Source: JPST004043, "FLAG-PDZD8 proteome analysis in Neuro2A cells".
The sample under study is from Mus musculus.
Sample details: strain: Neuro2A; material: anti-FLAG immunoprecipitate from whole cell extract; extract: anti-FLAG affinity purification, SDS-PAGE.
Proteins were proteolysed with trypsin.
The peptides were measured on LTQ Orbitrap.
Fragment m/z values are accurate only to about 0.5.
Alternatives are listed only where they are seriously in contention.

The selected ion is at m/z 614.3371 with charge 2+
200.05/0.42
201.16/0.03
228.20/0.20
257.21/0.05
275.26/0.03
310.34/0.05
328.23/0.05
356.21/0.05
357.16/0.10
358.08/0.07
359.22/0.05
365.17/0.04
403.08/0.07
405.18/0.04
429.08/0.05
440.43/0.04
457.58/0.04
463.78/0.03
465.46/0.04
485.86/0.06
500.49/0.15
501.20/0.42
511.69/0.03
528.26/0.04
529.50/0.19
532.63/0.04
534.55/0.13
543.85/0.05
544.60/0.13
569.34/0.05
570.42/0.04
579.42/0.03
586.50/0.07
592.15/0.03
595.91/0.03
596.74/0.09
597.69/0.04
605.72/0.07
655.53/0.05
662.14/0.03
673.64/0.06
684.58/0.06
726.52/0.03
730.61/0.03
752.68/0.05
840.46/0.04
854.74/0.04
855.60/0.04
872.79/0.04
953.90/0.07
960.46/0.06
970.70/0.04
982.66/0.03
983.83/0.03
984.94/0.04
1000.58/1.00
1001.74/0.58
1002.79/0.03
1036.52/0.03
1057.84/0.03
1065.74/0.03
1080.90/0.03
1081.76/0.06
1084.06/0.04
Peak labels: y4 544.60 | y5 +E 673.64 | y8 +PTE 1000.58 | y8^2 501.20 | b2 +[+57.0215]-GL 228.20 | b6 684.58 | b9 +RIQ 1081.76 | y5-H2O 655.53 | y8-H2O 982.66 | y8+i 1001.74
First choice: [+57.0215]-GLPTEERIQK
Chance of being right: 0.65
Neutral mass: 1226.660 Da